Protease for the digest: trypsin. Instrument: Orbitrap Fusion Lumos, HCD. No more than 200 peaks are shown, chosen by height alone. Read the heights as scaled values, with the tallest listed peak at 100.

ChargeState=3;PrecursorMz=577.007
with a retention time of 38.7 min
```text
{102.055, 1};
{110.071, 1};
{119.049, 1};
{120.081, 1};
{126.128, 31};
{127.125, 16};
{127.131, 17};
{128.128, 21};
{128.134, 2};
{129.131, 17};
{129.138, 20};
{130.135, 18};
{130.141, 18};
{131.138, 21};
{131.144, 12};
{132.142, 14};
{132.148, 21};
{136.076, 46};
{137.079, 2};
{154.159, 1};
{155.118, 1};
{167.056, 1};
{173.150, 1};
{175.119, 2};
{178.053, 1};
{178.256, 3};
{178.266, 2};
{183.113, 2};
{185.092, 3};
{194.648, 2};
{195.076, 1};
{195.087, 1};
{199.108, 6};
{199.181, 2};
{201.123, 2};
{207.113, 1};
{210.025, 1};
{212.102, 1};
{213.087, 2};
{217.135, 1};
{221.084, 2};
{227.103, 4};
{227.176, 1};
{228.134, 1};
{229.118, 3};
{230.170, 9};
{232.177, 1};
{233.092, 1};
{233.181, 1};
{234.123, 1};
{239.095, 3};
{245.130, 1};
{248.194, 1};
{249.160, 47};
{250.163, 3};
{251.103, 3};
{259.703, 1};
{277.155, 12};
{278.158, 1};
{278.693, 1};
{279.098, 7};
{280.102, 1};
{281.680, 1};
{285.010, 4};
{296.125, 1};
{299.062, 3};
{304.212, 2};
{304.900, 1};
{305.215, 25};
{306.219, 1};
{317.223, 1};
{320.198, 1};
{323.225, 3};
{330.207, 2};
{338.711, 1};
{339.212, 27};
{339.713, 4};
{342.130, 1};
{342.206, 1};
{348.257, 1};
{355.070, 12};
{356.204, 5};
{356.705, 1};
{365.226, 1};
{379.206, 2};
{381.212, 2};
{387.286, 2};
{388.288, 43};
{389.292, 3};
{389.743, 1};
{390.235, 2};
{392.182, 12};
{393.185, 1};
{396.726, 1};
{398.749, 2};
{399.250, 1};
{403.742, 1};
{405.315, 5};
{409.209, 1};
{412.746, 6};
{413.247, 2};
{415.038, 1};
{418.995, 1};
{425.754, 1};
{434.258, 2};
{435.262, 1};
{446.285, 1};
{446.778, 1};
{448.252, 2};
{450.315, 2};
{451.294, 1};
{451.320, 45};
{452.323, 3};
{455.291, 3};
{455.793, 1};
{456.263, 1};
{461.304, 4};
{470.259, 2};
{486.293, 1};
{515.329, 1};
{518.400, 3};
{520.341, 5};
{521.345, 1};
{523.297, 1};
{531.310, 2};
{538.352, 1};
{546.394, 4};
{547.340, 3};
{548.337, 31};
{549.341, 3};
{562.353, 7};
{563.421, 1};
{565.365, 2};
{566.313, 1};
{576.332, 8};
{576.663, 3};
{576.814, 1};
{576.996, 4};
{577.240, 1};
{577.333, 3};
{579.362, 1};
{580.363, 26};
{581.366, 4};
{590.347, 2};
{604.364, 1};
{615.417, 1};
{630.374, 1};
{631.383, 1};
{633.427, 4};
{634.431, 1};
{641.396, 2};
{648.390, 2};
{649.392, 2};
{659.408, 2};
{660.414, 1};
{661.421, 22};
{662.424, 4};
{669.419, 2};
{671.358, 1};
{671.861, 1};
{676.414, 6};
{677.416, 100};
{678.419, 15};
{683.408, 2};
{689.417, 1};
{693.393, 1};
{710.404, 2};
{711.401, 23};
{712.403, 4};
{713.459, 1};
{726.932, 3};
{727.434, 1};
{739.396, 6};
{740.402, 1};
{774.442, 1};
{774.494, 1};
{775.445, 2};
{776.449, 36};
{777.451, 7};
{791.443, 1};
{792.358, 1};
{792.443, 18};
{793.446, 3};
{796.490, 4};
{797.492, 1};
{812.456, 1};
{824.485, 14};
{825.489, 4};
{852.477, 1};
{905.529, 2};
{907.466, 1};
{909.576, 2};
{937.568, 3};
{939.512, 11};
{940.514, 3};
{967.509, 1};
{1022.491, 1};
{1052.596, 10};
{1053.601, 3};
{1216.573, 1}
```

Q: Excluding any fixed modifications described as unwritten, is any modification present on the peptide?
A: Yes: a TMTpro tag on K4 and a TMTpro tag on K9.

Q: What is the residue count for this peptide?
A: It contains 9 residues.

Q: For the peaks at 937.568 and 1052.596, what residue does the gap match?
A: gap=115.028; residue=aspartate (D); residue mass=115.027

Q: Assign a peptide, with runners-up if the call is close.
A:
* LYDK(tmtpro)IDPEK(tmtpro) (firm)

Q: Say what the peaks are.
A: 102.055 immonium E, 126.128 reporter ion, 127.125 reporter ion, 127.131 reporter ion, 128.128 reporter ion, 128.134 reporter ion, 129.131 reporter ion, 129.138 reporter ion, 130.135 reporter ion, 130.141 reporter ion, 131.138 reporter ion, 131.144 reporter ion, 132.142 reporter ion, 132.148 reporter ion, 136.076 immonium Y, 137.079 immonium Y isotope, 185.092 DP-CO internal, 199.108 PE-CO internal, 201.123 ID-CO internal, 213.087 DP internal, 227.103 PE internal, 229.118 ID internal, 249.160 a(2), 250.163 a(2) isotope, 251.103 YD-CO internal, 277.155 b(2), 278.158 b(2) isotope, 279.098 YD internal, 280.102 YD internal isotope, 281.680 y(2)-H2O++, 305.215 cleaved tag, 306.219 cleaved tag isotope, 330.207 y(3)-H2O++, 339.212 y(3)++, 339.713 y(3)++ isotope, 342.130 DPE internal, 392.182 b(3), 393.185 b(3) isotope, 396.726 y(4)++, 403.742 b(4)-H2O++, 412.746 b(4)++, 413.247 b(4)++ isotope, 451.320 y(1), 452.323 y(1) isotope, 518.400 K(tmtpro)I-CO internal, 520.341 DK(tmtpro)-CO internal, 521.345 DK(tmtpro)-CO internal isotope, 546.394 K(tmtpro)I internal, 548.337 DK(tmtpro) internal, 549.341 DK(tmtpro) internal isotope, 562.353 y(2)-H2O, 580.363 y(2), 581.366 y(2) isotope, 659.408 y(3)-H2O, 660.414 y(3)-H2O isotope, 661.421 DK(tmtpro)I internal, 662.424 DK(tmtpro)I internal isotope, 669.419 y(6)++, 677.416 y(3), 678.419 y(3) isotope, 711.401 YDK(tmtpro) internal, 712.403 YDK(tmtpro) internal isotope, 726.932 y(7)++, 727.434 y(7)++ isotope, 776.449 DK(tmtpro)ID internal, 777.451 DK(tmtpro)ID internal isotope, 792.443 y(4), 793.446 y(4) isotope, 796.490 a(4), 797.492 a(4) isotope, 824.485 b(4), 825.489 b(4) isotope, 905.529 y(5), 909.576 a(5), 937.568 b(5), 1052.596 b(6), 1053.601 b(6) isotope

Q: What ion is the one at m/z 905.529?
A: Ion y(5) is the peak at m/z 905.529: the last 5 residues (IDPEK), charge 1+.